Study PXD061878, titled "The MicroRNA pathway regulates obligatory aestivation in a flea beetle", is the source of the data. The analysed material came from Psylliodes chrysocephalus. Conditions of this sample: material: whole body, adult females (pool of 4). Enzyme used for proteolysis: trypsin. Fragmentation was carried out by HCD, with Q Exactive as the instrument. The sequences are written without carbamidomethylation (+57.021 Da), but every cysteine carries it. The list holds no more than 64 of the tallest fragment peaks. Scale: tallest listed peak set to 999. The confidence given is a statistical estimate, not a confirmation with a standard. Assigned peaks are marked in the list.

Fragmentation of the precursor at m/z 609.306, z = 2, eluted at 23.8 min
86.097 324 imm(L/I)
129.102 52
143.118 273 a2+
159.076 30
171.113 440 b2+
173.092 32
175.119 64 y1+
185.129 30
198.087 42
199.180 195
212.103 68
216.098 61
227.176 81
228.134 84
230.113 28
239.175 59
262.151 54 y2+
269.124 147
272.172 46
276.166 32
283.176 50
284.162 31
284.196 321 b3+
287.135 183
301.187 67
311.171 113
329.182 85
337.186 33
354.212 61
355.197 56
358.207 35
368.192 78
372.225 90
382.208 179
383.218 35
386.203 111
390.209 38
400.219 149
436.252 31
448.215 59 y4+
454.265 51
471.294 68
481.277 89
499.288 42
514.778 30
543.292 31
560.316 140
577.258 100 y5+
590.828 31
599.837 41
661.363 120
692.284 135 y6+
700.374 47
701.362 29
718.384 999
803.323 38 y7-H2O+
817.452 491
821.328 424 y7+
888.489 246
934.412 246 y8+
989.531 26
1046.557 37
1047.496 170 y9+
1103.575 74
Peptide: AVLIEDEGESR, very strong, 99%
Modifications: none | Elemental formula: C50H84N14O21 | Matched intensity: 35% | Protein's organism: Psylliodes chrysocephalus | Residues the ladder does not order: A1-V2, G8-E9